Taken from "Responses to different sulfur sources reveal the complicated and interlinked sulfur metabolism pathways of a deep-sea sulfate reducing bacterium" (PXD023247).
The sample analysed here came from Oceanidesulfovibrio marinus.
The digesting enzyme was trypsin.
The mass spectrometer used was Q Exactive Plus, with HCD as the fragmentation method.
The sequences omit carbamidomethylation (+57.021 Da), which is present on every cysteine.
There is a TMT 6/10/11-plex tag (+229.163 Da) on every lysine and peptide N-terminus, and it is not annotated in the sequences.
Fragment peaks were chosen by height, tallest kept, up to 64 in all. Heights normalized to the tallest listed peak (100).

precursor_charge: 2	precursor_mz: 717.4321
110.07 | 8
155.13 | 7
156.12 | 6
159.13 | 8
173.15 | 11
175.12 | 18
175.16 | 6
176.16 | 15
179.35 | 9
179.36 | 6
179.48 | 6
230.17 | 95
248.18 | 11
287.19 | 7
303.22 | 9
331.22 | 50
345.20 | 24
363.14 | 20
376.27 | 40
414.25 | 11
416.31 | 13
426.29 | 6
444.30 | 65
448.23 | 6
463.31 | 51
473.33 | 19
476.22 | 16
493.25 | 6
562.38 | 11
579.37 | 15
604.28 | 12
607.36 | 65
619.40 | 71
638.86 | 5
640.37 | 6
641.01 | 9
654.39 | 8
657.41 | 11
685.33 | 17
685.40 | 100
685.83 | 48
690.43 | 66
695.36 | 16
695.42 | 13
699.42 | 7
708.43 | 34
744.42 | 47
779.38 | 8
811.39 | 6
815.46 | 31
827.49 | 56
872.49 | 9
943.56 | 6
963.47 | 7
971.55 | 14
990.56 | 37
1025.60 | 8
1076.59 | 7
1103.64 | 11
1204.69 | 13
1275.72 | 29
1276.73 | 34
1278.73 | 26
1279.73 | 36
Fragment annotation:
376.27	y1
463.31	y2
562.38	y3
619.40	y4
690.43	y5
827.49	y6
414.25	y6(2+)
990.56	y7
1103.64	y8
331.22	b1
444.30	b2
607.36	b3
744.42	b4
815.46	b5
872.49	b6
971.55	b7
426.29	b2-18
303.22	a1
416.31	a2
579.37	a3
943.56	a7
708.43	prec-18(2+)
110.07	imm H
230.17	cleaved tag
Suggested sequence: TLYHAGVSK
Est. probability: 99%
Mods: only the fixed ones
Calculated mass: 1432.8444 Da
Error: +3.7 ppm
Bonds covered: 8 of 8
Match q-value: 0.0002
Protein match: Small ribosomal subunit protein uS3 (rpsC, A0A6P1ZF95)
Protein's organism: Oceanidesulfovibrio marinus